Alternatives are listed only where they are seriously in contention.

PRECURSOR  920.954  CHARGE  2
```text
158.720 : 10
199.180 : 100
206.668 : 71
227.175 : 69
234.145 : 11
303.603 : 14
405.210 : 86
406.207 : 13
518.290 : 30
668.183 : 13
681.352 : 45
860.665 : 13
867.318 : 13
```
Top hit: IIEENDFDAIYIGNSK
Certainty: very likely, 90%
Modifications: none
Formula: C82H125N19O29
Theoretical neutral mass: 1839.8891 Da
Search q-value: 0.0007
Protein match: PUA domain-containing protein (PF0071, Q8U4L1)
Protein's organism: Pyrococcus furiosus
Residues the ladder does not order: E3-I10, G13-N14, S15-K16
Annotation: y2 at 234.15, y4 at 405.21, y5 at 518.29, y6 at 681.35, b2 at 227.18, a2 at 199.18

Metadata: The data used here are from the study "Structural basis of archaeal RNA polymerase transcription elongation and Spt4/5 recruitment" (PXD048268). Organism of origin: Pyrococcus furiosus. Sample details: material: His-tag affinity eluate from cell lysate; genotype: His-tagged rpoD (RNA polymerase subunit D); treatment: pulldown bait: His-tagged RNA polymerase; time: 12 hours growth; medium: half-strength SME with yeast extract, peptone, pyruvate; setting: 95 °C, anaerobic. The protease used was trypsin. These spectra were measured on Q Exactive HF.